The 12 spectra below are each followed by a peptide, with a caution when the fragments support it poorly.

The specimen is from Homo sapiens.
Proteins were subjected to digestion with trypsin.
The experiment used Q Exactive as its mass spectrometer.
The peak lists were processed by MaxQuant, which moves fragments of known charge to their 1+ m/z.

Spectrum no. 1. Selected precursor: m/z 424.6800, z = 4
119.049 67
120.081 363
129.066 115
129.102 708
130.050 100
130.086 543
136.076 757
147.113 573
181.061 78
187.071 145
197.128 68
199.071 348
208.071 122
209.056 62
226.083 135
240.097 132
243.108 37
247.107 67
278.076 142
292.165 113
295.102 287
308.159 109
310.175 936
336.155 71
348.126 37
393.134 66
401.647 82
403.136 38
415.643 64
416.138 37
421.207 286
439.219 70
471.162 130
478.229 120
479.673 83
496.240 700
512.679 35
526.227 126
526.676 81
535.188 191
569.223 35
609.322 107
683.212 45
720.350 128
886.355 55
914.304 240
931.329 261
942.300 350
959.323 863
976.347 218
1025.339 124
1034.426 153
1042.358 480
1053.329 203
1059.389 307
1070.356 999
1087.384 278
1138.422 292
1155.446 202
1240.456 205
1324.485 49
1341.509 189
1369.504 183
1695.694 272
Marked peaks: immonium F 120.081; y_1-H2O 129.102; y_1-NH3 130.086; immonium Y 136.076; y_1 147.113; internal GE 187.071; b_2-NH3 226.083; b_2 243.108; y_2-H2O 292.165; y_2 310.175; b_3 403.136; y_3-H2O 421.207; y_3 439.219; y_4-H2O 478.229; y_4 496.240; y_5 609.322; b_5 683.212; y_6-NH3 720.350; a_7 931.329; b_7-NH3 942.300; b_7 959.323; a_8 1059.389; b_8-NH3 1070.356; b_8 1087.384; b_10-NH3 1240.456; b_11-NH3 1369.504; parent 1695.694
Potential peptides:
1. QNC[Carbamidomethyl]ELFEQLGEYK and a calcium ion in place of two protons (+37.947 Da), position not fixed by the fragments [probable]
Protein: Albumin (ALB, P02768)

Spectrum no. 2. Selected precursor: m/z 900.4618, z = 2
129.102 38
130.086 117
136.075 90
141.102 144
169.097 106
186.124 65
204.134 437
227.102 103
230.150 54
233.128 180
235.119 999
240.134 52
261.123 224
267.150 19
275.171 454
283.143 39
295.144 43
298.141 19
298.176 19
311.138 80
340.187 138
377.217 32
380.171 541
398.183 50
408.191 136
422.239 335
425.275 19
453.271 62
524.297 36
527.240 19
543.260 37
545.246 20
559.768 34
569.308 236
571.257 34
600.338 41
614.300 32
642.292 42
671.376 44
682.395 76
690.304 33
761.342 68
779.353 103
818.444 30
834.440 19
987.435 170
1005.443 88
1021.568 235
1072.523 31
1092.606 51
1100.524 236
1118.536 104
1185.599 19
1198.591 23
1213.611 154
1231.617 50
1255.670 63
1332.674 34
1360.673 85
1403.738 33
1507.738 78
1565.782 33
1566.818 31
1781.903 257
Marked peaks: no assignments
Potential peptides: unassigned

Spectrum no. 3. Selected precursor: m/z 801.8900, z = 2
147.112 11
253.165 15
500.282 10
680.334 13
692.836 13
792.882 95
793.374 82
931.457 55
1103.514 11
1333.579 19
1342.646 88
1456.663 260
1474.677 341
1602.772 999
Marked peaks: y_1 147.112; b_2-NH3 253.165; b_4 500.282; parent-H2O++ 792.882; parent-NH3++ 793.374; y_8 931.457; y_10 1103.514; y_12 1333.579; b_13 1456.663; parent 1602.772
Potential peptides:
1. LRTEGDGVYTLNDK and a sodium ion in place of a proton (+21.982 Da), position not fixed by the fragments [possible]

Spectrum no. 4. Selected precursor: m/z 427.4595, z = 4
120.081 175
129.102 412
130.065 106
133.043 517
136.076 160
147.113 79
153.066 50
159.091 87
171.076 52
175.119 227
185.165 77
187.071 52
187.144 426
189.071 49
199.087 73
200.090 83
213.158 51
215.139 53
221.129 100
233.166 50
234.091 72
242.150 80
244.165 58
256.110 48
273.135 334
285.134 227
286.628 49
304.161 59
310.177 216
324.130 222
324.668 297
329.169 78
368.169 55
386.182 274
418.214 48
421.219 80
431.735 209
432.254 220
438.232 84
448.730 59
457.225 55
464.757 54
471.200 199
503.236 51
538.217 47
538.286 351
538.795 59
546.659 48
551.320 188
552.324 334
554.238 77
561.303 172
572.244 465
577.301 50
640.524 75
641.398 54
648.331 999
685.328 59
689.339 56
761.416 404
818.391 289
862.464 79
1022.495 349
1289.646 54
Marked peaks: immonium F 120.081; immonium C(cam) 133.043; y_1 175.119; internal AD 187.071; internal TL-CO 187.144; internal TL 215.139; a_2 221.129; internal FH 285.134; b_5++ 286.628; y_2 304.161; internal HAD 324.130; y_5++ 324.668; b_3-H2O 368.169; b_3 386.182; y_7++ 431.735; y_3 432.254; b_4 457.225; internal FHAD 471.200; y_8-NH3++ 503.236; b_5-H2O 554.238; y_4 561.303; b_5 572.244; y_5 648.331; b_6 685.328; y_6 761.416; y_7 862.464; y_8 1022.495
Potential peptides:
1. TFHADIC[Carbamidomethyl]TLSEKER [confident]
Intensity explained: 59%
Protein: Albumin (ALB, P02768)

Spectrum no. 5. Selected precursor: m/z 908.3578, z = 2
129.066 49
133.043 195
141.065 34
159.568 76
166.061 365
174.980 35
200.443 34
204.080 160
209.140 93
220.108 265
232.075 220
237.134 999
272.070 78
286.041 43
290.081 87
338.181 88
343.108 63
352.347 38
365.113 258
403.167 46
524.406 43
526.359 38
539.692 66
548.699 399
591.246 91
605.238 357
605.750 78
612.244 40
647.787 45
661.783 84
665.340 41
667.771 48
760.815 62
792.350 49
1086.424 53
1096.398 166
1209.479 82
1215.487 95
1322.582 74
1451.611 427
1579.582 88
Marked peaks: immonium C(cam) 133.043; internal C[Carbamidomethyl]A-CO 204.080; a_2 209.140; internal C[Carbamidomethyl]A 232.075; b_2 237.134; internal EC[Carbamidomethyl]-H2O 272.070; internal EC[Carbamidomethyl] 290.081; b_3 338.181; y_3 365.113; internal LEC[Carbamidomethyl] 403.167; b_9-H2O++ 539.692; b_9++ 548.699; b_10++ 605.238; b_11++ 661.783; b_9 1096.398; b_10 1209.479; b_11 1322.582; b_12 1451.611; y_13 1579.582
Potential peptides:
1. VHTEC[Carbamidomethyl]C[Carbamidomethyl]HGDLLEC[Carbamidomethyl]AD [probable]
Intensity explained: 70%
Protein: Albumin (ALB, P02768)

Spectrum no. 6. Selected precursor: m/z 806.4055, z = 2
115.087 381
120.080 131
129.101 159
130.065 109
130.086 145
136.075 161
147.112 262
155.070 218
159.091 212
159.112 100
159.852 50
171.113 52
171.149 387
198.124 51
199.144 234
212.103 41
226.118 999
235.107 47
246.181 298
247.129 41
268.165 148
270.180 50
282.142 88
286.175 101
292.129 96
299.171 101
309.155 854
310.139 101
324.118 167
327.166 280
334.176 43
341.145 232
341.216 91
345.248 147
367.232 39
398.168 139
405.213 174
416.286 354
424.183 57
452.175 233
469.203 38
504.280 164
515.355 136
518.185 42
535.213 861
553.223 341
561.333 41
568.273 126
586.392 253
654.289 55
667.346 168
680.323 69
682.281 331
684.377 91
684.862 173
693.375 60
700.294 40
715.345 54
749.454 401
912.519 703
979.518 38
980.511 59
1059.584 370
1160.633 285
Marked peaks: immonium F 120.080; y_1-H2O 129.101; y_1-NH3 130.086; immonium Y 136.075; y_1 147.112; internal AV 171.113; internal VV-CO 171.149; internal PQ-CO 198.124; internal VV 199.144; internal PQ 226.118; internal YA 235.107; y_2 246.181; internal VAV 270.180; internal PQT-H2O 309.155; b_3 324.118; internal PQT 327.166; internal YAV 334.176; internal DPQ 341.145; internal AVAV 341.216; y_3 345.248; internal YYA 398.168; internal YAVA 405.213; y_4 416.286; a_4 424.183; b_4 452.175; y_5 515.355; b_5-H2O 535.213; b_5 553.223; y_6 586.392; b_6-H2O 682.281; y_12-H2O++ 684.377; y_12-NH3++ 684.862; y_12++ 693.375; b_6 700.294; y_7 749.454; y_8 912.519; y_9 1059.584; y_10 1160.633
Potential peptides:
1. [Glu->pyro-Glu]-EDPQTFYYAVAVVK [likely]

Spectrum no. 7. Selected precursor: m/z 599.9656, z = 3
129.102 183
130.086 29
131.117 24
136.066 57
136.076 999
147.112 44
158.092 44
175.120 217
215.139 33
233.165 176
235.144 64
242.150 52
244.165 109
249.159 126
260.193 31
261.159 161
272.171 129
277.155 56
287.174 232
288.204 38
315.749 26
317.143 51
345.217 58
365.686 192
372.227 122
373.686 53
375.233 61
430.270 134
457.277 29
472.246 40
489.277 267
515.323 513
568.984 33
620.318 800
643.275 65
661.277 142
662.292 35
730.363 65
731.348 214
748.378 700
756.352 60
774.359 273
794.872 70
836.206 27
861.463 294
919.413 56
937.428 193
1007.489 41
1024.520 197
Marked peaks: immonium Y 136.076; y_1-NH3 158.092; y_1 175.120; internal TL 215.139; internal LQ 242.150; internal LY-CO 249.159; internal LY 277.155; y_2 288.204; y_6-H2O++ 365.686; y_3 375.233; internal KNTL 457.277; y_4-NH3 472.246; y_4 489.277; y_5 620.318; b_6-H2O 643.275; b_6 661.277; y_6-H2O 730.363; y_6-NH3 731.348; y_6 748.378; b_7-H2O 756.352; b_7 774.359; y_7 861.463; b_8-H2O 919.413; b_8 937.428; y_8-NH3 1007.489; y_8 1024.520
Potential peptides:
1. DN[Deamidated]SKNTLYLQMNSLR [likely]
2. DNSKN[Deamidated]TLYLQMNSLR [unlikely]

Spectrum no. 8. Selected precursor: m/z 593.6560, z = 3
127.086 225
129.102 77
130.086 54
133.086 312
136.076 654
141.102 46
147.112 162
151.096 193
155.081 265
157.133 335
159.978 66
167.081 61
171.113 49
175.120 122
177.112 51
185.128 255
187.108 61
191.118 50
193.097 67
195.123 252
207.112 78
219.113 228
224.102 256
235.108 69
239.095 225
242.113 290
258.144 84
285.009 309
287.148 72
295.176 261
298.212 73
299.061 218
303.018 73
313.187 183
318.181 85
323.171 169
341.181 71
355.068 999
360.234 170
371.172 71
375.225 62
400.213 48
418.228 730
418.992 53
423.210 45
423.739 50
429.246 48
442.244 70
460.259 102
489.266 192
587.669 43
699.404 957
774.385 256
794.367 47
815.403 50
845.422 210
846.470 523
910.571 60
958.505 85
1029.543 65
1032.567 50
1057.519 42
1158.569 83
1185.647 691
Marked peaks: immonium Y 136.076; a_2 157.133; y_1 175.120; b_2 185.128; b_3 298.212; y_2 360.234; y_7++ 423.210; y_6 774.385; y_7 845.422; y_8 958.505; y_9 1029.543
Potential peptides:
1. ALLAYAFALAGNQDK[Carbamidomethyl]R [likely]

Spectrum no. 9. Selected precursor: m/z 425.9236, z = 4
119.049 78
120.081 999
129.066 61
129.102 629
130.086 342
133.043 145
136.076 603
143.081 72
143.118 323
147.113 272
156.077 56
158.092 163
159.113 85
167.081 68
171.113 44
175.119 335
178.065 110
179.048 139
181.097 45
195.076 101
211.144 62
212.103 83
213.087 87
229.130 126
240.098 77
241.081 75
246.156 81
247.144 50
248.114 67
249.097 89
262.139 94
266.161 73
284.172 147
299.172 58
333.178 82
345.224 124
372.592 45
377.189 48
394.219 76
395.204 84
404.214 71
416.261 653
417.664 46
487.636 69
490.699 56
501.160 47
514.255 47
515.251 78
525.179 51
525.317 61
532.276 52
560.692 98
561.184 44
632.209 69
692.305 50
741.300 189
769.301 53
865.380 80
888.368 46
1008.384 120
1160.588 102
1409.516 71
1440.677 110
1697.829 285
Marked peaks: immonium F 120.081; y_1-H2O 129.102; y_1-NH3 130.086; immonium C(cam) 133.043; immonium Y 136.076; y_1 147.113; y_2 262.139; y_3 333.178; y_4 404.214; y_7-H2O++ 417.664; y_8-H2O++ 501.160; y_5-H2O 514.255; y_5-NH3 515.251; y_5 532.276; y_9++ 560.692; y_6 692.305; y_13++ 769.301; y_12 1409.516
Potential peptides:
1. YKAAFTEC[Carbamidomethyl]C[Carbamidomethyl]QAADK and a calcium ion in place of two protons (+37.947 Da), position not fixed by the fragments [probable]
Protein: Albumin (ALB, P02768)

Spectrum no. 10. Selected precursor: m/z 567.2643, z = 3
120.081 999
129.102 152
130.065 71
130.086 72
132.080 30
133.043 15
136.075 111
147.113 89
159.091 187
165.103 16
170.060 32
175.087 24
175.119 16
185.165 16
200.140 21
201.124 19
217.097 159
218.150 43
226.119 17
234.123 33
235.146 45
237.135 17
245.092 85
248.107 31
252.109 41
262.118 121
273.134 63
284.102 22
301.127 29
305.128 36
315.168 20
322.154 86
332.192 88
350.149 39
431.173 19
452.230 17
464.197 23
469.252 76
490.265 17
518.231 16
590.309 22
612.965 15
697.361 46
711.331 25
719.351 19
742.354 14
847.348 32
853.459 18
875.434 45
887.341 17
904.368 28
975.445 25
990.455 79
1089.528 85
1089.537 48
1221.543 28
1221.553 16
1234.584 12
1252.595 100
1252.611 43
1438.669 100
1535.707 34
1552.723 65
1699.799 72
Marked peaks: no assignments
Potential peptides: unassigned

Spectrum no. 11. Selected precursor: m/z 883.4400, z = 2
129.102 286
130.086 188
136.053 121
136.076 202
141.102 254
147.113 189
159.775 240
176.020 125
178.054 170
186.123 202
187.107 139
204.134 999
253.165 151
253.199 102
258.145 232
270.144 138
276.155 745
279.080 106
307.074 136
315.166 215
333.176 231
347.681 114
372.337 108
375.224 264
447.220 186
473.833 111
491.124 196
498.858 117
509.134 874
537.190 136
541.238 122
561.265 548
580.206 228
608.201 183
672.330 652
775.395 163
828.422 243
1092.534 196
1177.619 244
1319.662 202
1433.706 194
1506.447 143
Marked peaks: y_1-H2O 129.102; y_1-NH3 130.086; immonium Y 136.076; y_1 147.113; b_2-NH3 253.165; y_2-H2O 315.166; y_2 333.176; y_3 447.220; y_4 561.265; b_6 672.330; y_6 775.395; b_8 828.422; b_10 1092.534; b_12 1319.662; b_13 1433.706
Potential peptides:
1. LRTEGDGVYTLNNE[Carbamidomethyl]K [likely]

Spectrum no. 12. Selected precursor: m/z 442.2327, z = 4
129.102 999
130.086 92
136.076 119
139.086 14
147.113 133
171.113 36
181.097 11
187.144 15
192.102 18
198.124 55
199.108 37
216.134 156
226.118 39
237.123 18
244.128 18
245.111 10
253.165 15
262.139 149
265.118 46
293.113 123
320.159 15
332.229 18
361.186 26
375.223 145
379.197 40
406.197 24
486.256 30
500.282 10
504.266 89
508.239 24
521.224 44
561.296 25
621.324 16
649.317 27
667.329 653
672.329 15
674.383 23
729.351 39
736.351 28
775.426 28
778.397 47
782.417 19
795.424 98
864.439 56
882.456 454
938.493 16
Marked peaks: y_1-H2O 129.102; y_1-NH3 130.086; immonium Y 136.076; y_1 147.113; b_2-NH3 253.165; y_2 332.229; b_8-NH3++ 406.197; b_4 500.282; y_4 561.296; b_6 672.329; y_5 674.383; b_7 729.351; y_6 775.426; y_7 938.493
Potential peptides:
1. LRTEGDGVYTLNDK[Carbamidomethyl]K [possible]